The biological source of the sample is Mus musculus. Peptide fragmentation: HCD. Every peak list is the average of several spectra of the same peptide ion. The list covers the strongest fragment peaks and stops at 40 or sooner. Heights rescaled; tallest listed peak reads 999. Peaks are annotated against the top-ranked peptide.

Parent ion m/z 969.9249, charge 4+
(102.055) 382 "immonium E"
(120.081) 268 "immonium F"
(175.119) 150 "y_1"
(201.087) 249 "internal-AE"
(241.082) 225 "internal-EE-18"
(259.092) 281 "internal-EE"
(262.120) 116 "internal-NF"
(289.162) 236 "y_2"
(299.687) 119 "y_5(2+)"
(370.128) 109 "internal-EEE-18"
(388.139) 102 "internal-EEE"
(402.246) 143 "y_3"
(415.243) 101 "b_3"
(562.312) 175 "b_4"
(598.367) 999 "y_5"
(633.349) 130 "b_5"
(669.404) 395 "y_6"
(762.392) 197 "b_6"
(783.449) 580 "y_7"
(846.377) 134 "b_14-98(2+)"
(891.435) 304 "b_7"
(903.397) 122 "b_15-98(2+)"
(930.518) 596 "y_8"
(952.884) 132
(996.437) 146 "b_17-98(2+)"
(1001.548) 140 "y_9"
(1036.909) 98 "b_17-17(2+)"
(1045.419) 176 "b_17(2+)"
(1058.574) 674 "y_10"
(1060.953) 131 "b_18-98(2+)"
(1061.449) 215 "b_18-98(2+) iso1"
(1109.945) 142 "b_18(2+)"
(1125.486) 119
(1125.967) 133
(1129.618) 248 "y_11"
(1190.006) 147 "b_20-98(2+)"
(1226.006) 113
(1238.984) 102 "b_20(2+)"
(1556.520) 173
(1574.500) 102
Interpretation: [+144.1021]-GVNFAEEPM[+15.9949]RS[+79.9663]DSENGEEEEAAEAGAFNAPVINR 50%; else [+144.1021]-GVNFAEEPM[+15.9949]RSDS[+79.9663]ENGEEEEAAEAGAFNAPVINR 45%
Taxon: Mus musculus